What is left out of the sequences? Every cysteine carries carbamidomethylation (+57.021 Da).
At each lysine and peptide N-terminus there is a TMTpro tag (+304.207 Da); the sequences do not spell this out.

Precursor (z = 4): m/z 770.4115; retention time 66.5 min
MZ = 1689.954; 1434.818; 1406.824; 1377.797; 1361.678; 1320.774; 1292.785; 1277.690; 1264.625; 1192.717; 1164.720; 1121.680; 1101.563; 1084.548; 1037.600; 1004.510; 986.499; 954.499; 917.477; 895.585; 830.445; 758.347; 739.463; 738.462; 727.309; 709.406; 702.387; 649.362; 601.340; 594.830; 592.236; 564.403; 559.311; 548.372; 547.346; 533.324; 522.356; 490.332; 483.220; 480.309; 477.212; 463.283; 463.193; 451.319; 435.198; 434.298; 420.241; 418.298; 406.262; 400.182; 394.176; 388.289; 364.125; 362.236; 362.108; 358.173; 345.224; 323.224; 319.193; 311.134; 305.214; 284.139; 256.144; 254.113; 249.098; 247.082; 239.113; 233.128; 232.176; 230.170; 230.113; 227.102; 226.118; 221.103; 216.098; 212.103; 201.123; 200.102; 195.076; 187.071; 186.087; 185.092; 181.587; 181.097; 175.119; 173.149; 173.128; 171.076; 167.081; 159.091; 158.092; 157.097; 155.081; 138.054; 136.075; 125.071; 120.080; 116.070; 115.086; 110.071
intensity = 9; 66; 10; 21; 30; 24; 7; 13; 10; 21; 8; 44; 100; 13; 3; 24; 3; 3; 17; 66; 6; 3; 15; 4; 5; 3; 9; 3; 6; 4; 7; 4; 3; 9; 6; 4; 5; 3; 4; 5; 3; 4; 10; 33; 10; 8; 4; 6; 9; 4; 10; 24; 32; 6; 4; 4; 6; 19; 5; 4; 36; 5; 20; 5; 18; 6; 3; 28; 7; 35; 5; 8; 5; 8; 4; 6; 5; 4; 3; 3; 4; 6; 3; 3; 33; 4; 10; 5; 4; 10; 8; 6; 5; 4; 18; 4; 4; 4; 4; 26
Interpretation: TGKPEAQGGPWPYPSSQTQQAVR
Estimated confidence: 0.99
Theoretical neutral mass: 3077.6180 Da
Explained intensity: 58%
Bond coverage: 18 of 22
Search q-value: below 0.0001
Protein: Disabled homolog 2 (Dab2, P98078)
Location: 354-376
Protein's organism: Mus musculus
Measured neutral mass: 3077.617 Da
Order not shown by the fragments: P4-E5, P10-W11, A21-V22
Ion assignments: Y immonium 136.075, internal GP 155.081, internal PS-CO 157.097, y1-NH3 158.092, W immonium 159.091, internal PS-H2O 167.081, y1 175.119, internal PS 185.092, internal QG 186.087, internal AQ 200.102, internal GGP 212.103, internal SQ 216.098, internal PE 227.102, internal QT 230.113, internal PW-CO 256.144, internal PW 284.139, whole tag 305.214, y3 345.224, internal PYP 358.173, internal PSSQ 400.182, b1 406.262, b2 463.283, internal PEAQG 483.220, internal GK 490.332, y5 601.340, y6 702.387, b9-NH3(2+) 709.406, y7 830.445, b3 895.585, y8 917.477, y9-H2O 986.499, y9 1004.510, y10 1101.563, b5 1121.680, a6 1164.720, b6 1192.717, y11 1264.625, a7 1292.785, b7 1320.774, y12 1361.678, b8 1377.797, a9 1406.824, b9 1434.818

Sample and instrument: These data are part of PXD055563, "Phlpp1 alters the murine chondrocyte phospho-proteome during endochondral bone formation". The sample analysed here came from Mus musculus. Sample conditions: material: chondrocytes; extract: total protein (unenriched); fraction: 09. The enzyme used for digestion was trypsin. Which instrument? Orbitrap Fusion Lumos.